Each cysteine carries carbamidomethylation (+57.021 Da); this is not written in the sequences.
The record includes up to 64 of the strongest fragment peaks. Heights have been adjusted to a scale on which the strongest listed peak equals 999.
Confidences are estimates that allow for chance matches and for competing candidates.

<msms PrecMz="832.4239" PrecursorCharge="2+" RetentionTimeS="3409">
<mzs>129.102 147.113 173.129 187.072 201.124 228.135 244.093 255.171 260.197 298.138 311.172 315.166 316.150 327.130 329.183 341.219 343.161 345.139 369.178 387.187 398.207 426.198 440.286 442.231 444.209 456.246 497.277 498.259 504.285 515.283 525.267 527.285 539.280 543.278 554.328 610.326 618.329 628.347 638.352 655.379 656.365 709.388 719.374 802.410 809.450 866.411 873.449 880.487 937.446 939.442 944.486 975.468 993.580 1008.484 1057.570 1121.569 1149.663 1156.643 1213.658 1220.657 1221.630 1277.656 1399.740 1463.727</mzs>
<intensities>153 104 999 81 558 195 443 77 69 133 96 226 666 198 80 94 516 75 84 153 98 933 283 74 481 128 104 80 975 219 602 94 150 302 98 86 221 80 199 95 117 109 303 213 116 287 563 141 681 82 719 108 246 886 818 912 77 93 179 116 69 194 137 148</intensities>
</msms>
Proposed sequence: TVDAGVLAAM(+15.99)TNPM(+15.99)LK
Probability correct: 99%
Chemical formula: C70H122N18O24S2
Theoretical neutral mass: 1662.8321 Da
Bond coverage: 13 of 15
Protein match: 60S ribosomal protein L6 (Esi_0055_0025, D7G468)
Protein positions: 144-159
Observed mass: 1662.833 Da
Fragment assignments: 129.10 (y1-H2O) | 147.11 (y1) | 173.13 (a2) | 187.07 (int(DA)) | 201.12 (b2) | 228.14 (int(AGV)) | 244.09 (int(DAG)) | 260.20 (y2) | 298.14 (b3-H2O) | 316.15 (b3) | 341.22 (int(AGVL)) | 343.16 (int(VDAG)) | 369.18 (b4-H2O) | 387.19 (b4) | 426.20 (b5-H2O) | 440.29 (y4-CH4SO) | 444.21 (b5) | 504.29 (y4) | 515.28 (a6) | 525.27 (b6-H2O) | 543.28 (b6) | 554.33 (y5-CH4SO) | 618.33 (y5) | 638.35 (b7-H2O) | 655.38 (y6-CH4SO) | 656.37 (b7) | 709.39 (b8-H2O) | 719.37 (y6) | 802.41 (y7-CH4SO) | 866.41 (y7) | 873.45 (y8-CH4SO) | 937.45 (y8) | 944.49 (y9-CH4SO) | 1008.48 (y9) | 1057.57 (y10-CH4SO) | 1121.57 (y10) | 1156.64 (y11-CH4SO) | 1213.66 (y12-CH4SO) | 1277.66 (y12) | 1463.73 (y14)

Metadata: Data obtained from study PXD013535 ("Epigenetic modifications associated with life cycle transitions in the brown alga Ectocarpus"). The sample derives from Ectocarpus siliculosus. Conditions of this sample: strain: Ec32; material: histones from isolated nuclei; extract: acid-extracted histones, SDS-PAGE gel band, protease digest. The protease here was trypsin. Precursors were fragmented using HCD; instrument: Q Exactive HF-X.